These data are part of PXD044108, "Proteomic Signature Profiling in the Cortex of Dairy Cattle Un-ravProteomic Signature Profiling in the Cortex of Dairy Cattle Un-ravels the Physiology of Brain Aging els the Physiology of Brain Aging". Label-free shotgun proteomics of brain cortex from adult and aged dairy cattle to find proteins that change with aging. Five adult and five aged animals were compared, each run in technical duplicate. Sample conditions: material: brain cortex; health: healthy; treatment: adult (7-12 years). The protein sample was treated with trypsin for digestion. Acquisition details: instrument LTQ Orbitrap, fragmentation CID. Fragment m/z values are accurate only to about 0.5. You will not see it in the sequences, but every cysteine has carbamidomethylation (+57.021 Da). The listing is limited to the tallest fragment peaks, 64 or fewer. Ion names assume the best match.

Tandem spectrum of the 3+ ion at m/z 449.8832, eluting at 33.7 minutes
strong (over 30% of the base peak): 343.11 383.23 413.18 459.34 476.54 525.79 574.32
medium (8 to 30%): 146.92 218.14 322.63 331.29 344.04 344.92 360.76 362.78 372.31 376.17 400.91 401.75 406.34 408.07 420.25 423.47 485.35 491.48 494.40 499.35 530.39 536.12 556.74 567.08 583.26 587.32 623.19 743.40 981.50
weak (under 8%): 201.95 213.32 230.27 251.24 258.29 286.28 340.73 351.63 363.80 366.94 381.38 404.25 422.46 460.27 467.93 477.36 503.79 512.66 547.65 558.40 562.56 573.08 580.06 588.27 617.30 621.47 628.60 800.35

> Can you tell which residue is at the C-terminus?
K, that is, lysine.

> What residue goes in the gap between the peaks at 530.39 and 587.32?
Gap of 56.93 observed, consistent with residue mass 57.02 for glycine (G).

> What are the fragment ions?
y1 +K	146.92
y2 +A	218.14
y3 +I	331.29
y4 +Q	459.34
y4²⁺	230.27
y5 +A	530.39
y6 +G	587.32
y7²⁺ +D	351.63
y9²⁺ +RE	494.40
y10²⁺ +C	574.32
y10³⁺	383.23
b6²⁺	381.38
y9-H2O²⁺	485.35
b4-H2O	499.35
b6-H2O²⁺	372.31
b7-H2O	800.35
b10-H2O²⁺	556.74
y4 isotope	460.27
y6 isotope	588.27

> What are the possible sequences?
#1 EACREDGAQIAK | 0.99

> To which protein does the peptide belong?
Hyaluronan and proteoglycan link protein 3 (HAPLN3, A5PK97), residues 284 to 295.

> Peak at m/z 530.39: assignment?
The ion at m/z 530.39 is y5, corresponding to the last 5 residues (AQIAK), charge 1+.